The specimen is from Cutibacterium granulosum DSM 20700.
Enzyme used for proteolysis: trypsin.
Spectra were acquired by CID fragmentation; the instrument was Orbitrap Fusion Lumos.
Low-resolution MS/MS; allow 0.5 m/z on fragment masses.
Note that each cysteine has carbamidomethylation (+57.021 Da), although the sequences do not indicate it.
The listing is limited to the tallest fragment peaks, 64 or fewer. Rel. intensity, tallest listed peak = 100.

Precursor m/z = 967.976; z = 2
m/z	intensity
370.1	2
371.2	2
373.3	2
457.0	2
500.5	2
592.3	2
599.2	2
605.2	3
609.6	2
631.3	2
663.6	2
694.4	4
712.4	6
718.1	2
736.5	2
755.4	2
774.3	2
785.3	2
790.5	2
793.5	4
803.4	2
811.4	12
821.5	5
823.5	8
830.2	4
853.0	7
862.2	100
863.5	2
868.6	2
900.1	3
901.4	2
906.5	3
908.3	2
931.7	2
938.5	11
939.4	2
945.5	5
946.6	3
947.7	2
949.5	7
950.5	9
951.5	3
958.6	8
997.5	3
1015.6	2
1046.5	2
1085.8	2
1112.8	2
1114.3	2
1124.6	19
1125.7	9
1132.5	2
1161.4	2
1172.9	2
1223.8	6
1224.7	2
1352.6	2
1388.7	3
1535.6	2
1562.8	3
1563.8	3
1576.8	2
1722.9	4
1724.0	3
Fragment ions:
  373.3 y3 +ILK
  736.5 y6 +SEM(+15.99)
  823.5 y7 +S
  938.5 y8 +D
  1124.6 y9 +W
  1223.8 y10 +V
  1352.6 y11 +E
  1722.9 y15
  862.2 y15(2+)
  712.4 b7
  811.4 b8 +V
  997.5 b9 +W
  1562.8 b14
  853.0 y15-H2O(2+)
  694.4 b7-H2O
  793.5 b8-H2O
  958.6 prec-H2O(2+)
  939.4 y8 isotope
  1125.7 y9 isotope
  1224.7 y10 isotope
  1563.8 b14 isotope
  1724.0 y15 isotope
Proposed sequence: IVPSADEVWDSSEM(+15.99)ILK
Match confidence: very high, 99%
Modifications: oxidation on M14 | Chemical formula: C85H135N19O30S | Share of listed intensity explained: 66% | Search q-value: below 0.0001 | Source protein: Alanine dehydrogenase (H641_02918, U1F0M3) | Order taken from the database: I1-V2, P3-D6, S12-M14, I15-K17